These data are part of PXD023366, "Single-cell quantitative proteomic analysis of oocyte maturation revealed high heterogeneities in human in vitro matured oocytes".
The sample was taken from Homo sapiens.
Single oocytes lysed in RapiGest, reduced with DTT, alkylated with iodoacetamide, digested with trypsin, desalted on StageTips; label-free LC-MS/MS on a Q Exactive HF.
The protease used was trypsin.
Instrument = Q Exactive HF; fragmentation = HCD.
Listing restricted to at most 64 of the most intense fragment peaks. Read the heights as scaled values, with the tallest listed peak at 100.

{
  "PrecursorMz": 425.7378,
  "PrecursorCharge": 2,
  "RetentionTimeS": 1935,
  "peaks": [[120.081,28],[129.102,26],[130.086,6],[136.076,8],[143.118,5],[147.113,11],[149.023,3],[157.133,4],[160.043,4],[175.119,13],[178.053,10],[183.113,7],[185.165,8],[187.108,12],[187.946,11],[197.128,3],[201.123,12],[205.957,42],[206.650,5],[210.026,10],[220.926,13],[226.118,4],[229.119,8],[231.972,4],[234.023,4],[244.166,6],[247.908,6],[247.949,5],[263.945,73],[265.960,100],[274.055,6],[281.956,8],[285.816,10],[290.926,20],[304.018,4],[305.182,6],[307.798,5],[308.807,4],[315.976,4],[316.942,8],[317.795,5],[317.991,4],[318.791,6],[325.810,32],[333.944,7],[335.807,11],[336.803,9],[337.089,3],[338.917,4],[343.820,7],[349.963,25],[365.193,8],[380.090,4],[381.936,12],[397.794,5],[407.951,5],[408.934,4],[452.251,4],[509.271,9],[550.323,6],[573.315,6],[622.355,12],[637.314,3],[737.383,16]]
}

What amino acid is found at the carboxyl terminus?
K (lysine).

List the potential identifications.
IDLGFGTK [99%]

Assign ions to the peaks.
120.08: imm. F; 129.10: y1-H2O; 130.09: y1-NH3; 147.11: y1; 201.12: a2; 229.12: b2; 305.18: y3; 452.25: y4; 509.27: y5; 622.36: y6; 737.38: y7